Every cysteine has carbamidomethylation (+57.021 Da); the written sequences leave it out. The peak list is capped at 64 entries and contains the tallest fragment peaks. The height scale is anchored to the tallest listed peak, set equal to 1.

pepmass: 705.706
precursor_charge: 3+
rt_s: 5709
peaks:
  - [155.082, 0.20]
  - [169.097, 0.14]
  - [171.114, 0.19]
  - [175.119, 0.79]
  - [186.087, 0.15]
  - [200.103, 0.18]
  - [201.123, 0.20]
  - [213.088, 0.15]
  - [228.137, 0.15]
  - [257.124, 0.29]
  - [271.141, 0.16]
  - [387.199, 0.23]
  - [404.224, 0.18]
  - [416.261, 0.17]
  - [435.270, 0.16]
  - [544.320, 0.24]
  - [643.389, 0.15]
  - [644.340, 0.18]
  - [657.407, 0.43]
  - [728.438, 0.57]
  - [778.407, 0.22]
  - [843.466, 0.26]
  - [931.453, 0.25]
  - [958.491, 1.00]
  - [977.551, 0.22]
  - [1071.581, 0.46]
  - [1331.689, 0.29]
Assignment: RTEKEATDLLDDALQQLR - 99%
Modified residues: none
Elemental formula: C88H151N27O33
Residues whose order the peaks leave open: R1-E3, K4-E5, A6-D8, Q16-L17
Assignments: 175.119 y1, 257.124 internal-QQ, 387.199 b3, 416.261 y3, 544.320 y4, 644.340 b5, 657.407 y5, 728.438 y6, 843.466 y7, 931.453 b8, 958.491 y8, 1071.581 y9

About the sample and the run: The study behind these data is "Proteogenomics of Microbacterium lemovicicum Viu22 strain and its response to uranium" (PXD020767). Sample from Microbacterium sp. LEw-1055. Conditions of this sample: strain: Viu22. Enzyme used for proteolysis: trypsin. The experiment used Q Exactive HF as its mass spectrometer.